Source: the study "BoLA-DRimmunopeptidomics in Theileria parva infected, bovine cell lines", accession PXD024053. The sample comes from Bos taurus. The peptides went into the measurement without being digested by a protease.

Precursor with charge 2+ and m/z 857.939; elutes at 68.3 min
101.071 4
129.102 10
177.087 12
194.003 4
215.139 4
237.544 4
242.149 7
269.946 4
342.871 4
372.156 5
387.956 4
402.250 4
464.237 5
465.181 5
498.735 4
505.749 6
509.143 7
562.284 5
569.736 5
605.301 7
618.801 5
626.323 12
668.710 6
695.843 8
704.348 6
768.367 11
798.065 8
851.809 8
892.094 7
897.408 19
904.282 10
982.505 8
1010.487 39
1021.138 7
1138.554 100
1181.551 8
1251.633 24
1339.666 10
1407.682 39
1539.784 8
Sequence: GDRYIYEIQLSSITG (firm)
Formula: C76H119N19O26 | Cleavages seen: 7 of 14 | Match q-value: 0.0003 | Protein match: Cation-independent mannose-6-phosphate receptor (IGF2R, P08169) | Residues: 2177-2191 | Protein's organism: Bos taurus
Ion assignments:
101.071 4 imm(Q)
129.102 10 unknown
177.087 12 y2
194.003 4 unknown
215.139 4 int(IT)
237.544 4 unknown
242.149 7 int(IQ)
269.946 4 unknown
342.871 4 unknown
372.156 5 unknown
387.956 4 unknown
402.250 4 unknown
464.237 5 y5
465.181 5 unknown
498.735 4 unknown
505.749 6 b8^2
509.143 7 unknown
562.284 5 unknown
569.736 5 unknown
605.301 7 b5
618.801 5 unknown
626.323 12 b10^2
668.710 6 unknown
695.843 8 unknown
704.348 6 b12-H2O^2
768.367 11 b6
798.065 8 unknown
851.809 8 unknown
892.094 7 unknown
897.408 19 b7
904.282 10 unknown
982.505 8 unknown
1010.487 39 b8
1021.138 7 unknown
1138.554 100 b9
1181.551 8 unknown
1251.633 24 b10
1339.666 10 unknown
1407.682 39 b12-H2O
1539.784 8 unknown